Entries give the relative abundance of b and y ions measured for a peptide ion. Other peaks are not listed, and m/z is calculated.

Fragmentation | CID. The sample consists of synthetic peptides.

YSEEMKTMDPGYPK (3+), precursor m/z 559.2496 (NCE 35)
* mz 244.1656 intensity 0.11 (y2)
* mz 251.1026 intensity 0.15 (b2)
* mz 281.1552 intensity 0.11 (y5^2)
* mz 338.6687 intensity 0.04 (y6^2)
* mz 380.1452 intensity 0.02 (b3)
* mz 384.6653 intensity 0.01 (b6^2)
* mz 404.1889 intensity 0.02 (y7^2)
* mz 407.2289 intensity 0.03 (y3)
* mz 454.7128 intensity 0.03 (y8^2)
* mz 464.2504 intensity 0.03 (y4)
* mz 500.7094 intensity 0.04 (b8^2)
* mz 509.1878 intensity 0.09 (b4)
* mz 518.7603 intensity 0.05 (y9^2)
* mz 561.3031 intensity 0.03 (y5)
* mz 584.2805 intensity 0.20 (y10^2)
* mz 635.2599 intensity 0.01 (b11^2)
* mz 640.2283 intensity 0.10 (b5)
* mz 648.8018 intensity 0.23 (y11^2)
* mz 676.3301 intensity 0.13 (y6)
* mz 713.3231 intensity 1.00 (y12^2)
* mz 716.7916 intensity 0.04 (b12^2)
* mz 756.8391 intensity 0.63 (y13^2)
* mz 765.3180 intensity 0.02 (b13^2)
* mz 768.3232 intensity 0.05 (b6)
* mz 807.3705 intensity 0.04 (y7)
* mz 869.3710 intensity 0.03 (b7)
* mz 908.4182 intensity 0.04 (y8)
* mz 1000.4114 intensity 0.01 (b8)
* mz 1115.4384 intensity 0.03 (b9)

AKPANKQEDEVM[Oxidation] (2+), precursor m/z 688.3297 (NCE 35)
* mz 200.1394 intensity 0.02 (b2)
* mz 265.1216 intensity 0.05 (y2)
* mz 394.1642 intensity 0.01 (y3)
* mz 482.2722 intensity 0.01 (b5)
* mz 491.7513 intensity 0.01 (b9^2)
* mz 509.1912 intensity 0.03 (y4)
* mz 556.2725 intensity 0.05 (b10^2)
* mz 588.7637 intensity 1.00 (y10^2)
* mz 605.8068 intensity 0.23 (b11^2)
* mz 610.3671 intensity 0.05 (b6)
* mz 638.2338 intensity 0.04 (y5)
* mz 652.8112 intensity 0.05 (y11^2)
* mz 738.4257 intensity 0.01 (b7)
* mz 766.2924 intensity 0.02 (y6)
* mz 867.4683 intensity 0.04 (b8)
* mz 894.3873 intensity 0.05 (y7)
* mz 982.4952 intensity 0.06 (b9)
* mz 1008.4302 intensity 0.03 (y8)
* mz 1079.4674 intensity 0.02 (y9)
* mz 1111.5378 intensity 0.05 (b10)
* mz 1176.5201 intensity 0.39 (y10)
* mz 1210.6062 intensity 0.10 (b11)

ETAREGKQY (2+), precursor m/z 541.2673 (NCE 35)
* mz 182.0812 intensity 0.06 (y1)
* mz 231.0975 intensity 0.01 (b2)
* mz 294.1428 intensity 0.04 (b5^2)
* mz 310.1397 intensity 0.16 (y2)
* mz 386.7010 intensity 0.06 (b7^2)
* mz 426.2221 intensity 0.07 (y7^2)
* mz 438.2347 intensity 0.02 (y3)
* mz 450.7303 intensity 1.00 (b8^2)
* mz 458.2358 intensity 0.06 (b4)
* mz 476.7460 intensity 0.11 (y8^2)
* mz 495.2562 intensity 0.06 (y4)
* mz 587.2784 intensity 0.08 (b5)
* mz 624.2988 intensity 0.02 (y5)
* mz 644.2998 intensity 0.06 (b6)
* mz 772.3948 intensity 0.82 (b7)
* mz 780.3999 intensity 0.02 (y6)
* mz 851.4370 intensity 0.06 (y7)
* mz 900.4534 intensity 0.01 (b8)
* mz 952.4847 intensity 0.02 (y8)

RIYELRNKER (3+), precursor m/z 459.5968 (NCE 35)
* mz 175.1190 intensity 0.13 (y1)
* mz 216.6319 intensity 0.01 (y3^2)
* mz 270.1924 intensity 0.02 (b2)
* mz 304.1616 intensity 0.01 (y2)
* mz 408.2459 intensity 1.00 (y6^2)
* mz 416.2454 intensity 0.06 (b6^2)
* mz 432.2565 intensity 0.05 (y3)
* mz 433.2558 intensity 0.09 (b3)
* mz 472.7672 intensity 0.01 (y7^2)
* mz 537.3143 intensity 0.10 (b8^2)
* mz 546.2994 intensity 0.05 (y4)
* mz 554.2989 intensity 0.03 (y8^2)
* mz 562.2984 intensity 0.41 (b4)
* mz 601.8356 intensity 0.18 (b9^2)
* mz 610.8409 intensity 0.13 (y9^2)
* mz 675.3824 intensity 0.01 (b5)

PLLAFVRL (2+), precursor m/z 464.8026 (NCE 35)
* mz 211.1441 intensity 0.41 (b2)
* mz 288.2030 intensity 0.04 (y2)
* mz 324.2282 intensity 0.23 (b3)
* mz 359.7342 intensity 0.02 (y6^2)
* mz 387.2714 intensity 0.15 (y3)
* mz 395.2653 intensity 0.16 (b4)
* mz 399.2552 intensity 0.30 (b7^2)
* mz 416.2762 intensity 0.02 (y7^2)
* mz 534.3398 intensity 0.33 (y4)
* mz 542.3337 intensity 0.05 (b5)
* mz 605.3770 intensity 0.53 (y5)
* mz 641.4021 intensity 0.04 (b6)
* mz 718.4610 intensity 1.00 (y6)
* mz 831.5451 intensity 0.07 (y7)

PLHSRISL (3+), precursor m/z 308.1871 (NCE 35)
* mz 110.0706 intensity 0.03 (immonium H)
* mz 132.1019 intensity 0.14 (y1)
* mz 174.6051 intensity 0.08 (b3^2)
* mz 211.1441 intensity 0.03 (b2)
* mz 219.1339 intensity 0.07 (y2)
* mz 288.1792 intensity 0.05 (y5^2)
* mz 296.1717 intensity 0.13 (b5^2)
* mz 332.2180 intensity 0.01 (y3)
* mz 348.2030 intensity 0.06 (b3)
* mz 352.7137 intensity 0.16 (b6^2)
* mz 356.7086 intensity 0.02 (y6^2)
* mz 396.2298 intensity 1.00 (b7^2)
* mz 413.2507 intensity 0.11 (y7^2)
* mz 488.3191 intensity 0.02 (y4)
* mz 575.3511 intensity 0.03 (y5)

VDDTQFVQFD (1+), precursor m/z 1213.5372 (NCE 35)
* mz 431.1772 intensity 0.01 (b4)
* mz 559.2358 intensity 0.02 (b5)
* mz 655.3086 intensity 0.07 (y5)
* mz 706.3043 intensity 0.29 (b6)
* mz 783.3672 intensity 0.05 (y6)
* mz 805.3727 intensity 0.52 (b7)
* mz 884.4149 intensity 0.02 (y7)
* mz 933.4312 intensity 0.57 (b8)
* mz 999.4418 intensity 0.02 (y8)
* mz 1080.4996 intensity 1.00 (b9)

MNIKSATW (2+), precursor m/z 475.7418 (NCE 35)
* mz 205.0972 intensity 0.68 (y1)
* mz 244.1385 intensity 0.02 (b4^2)
* mz 246.0907 intensity 0.72 (b2)
* mz 287.6545 intensity 0.02 (b5^2)
* mz 306.1448 intensity 0.31 (y2)
* mz 353.2001 intensity 0.04 (y6^2)
* mz 359.1747 intensity 0.35 (b3)
* mz 373.6969 intensity 0.03 (b7^2)
* mz 377.1819 intensity 0.03 (y3)
* mz 410.2216 intensity 0.05 (y7^2)
* mz 464.2140 intensity 0.24 (y4)
* mz 487.2697 intensity 0.04 (b4)
* mz 574.3018 intensity 0.07 (b5)
* mz 592.3090 intensity 0.83 (y5)
* mz 645.3389 intensity 0.18 (b6)
* mz 705.3930 intensity 1.00 (y6)
* mz 746.3865 intensity 0.99 (b7)
* mz 819.4359 intensity 0.48 (y7)